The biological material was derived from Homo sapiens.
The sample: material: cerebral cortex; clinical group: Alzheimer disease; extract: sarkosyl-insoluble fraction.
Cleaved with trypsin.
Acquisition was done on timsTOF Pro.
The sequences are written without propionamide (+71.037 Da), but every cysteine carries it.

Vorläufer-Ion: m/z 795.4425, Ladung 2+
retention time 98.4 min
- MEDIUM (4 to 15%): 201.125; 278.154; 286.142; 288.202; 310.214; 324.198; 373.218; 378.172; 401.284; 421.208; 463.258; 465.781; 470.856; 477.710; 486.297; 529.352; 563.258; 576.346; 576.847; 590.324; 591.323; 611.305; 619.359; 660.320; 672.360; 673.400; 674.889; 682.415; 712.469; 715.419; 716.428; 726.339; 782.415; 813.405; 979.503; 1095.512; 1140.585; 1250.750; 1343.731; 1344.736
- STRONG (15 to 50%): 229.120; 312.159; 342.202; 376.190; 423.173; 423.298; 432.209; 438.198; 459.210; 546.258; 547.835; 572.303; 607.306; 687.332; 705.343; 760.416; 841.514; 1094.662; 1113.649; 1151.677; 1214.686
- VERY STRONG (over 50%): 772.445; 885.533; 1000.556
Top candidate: VFETLDIGWQLLR (0.99)
Modifications: none | Elemental formula: C75H116N18O20 | Calculated monoisotopic mass: 1588.8613 Da | Error: +5.7 ppm | Explained intensity: 44% | Source protein: V-type proton ATPase subunit B, brain isoform (ATP6V1B2, P21281) | Species: Homo sapiens | Precursor neutral mass: 1588.870 Da
Peak labels:
ion	m/z
y6	772.445
y8	1000.556
y7	885.533
b6	705.343
y10	1214.686
b3	376.190
y9	1113.649
b5-H2O	572.303
internal LDI	342.202
b6-H2O	687.332
internal ETLD	459.210
y11 M+1	1344.736
y3	401.284
y4	529.352
y11^2+	672.360
b5	590.324
y11	1343.731
y5	715.419
y2	288.202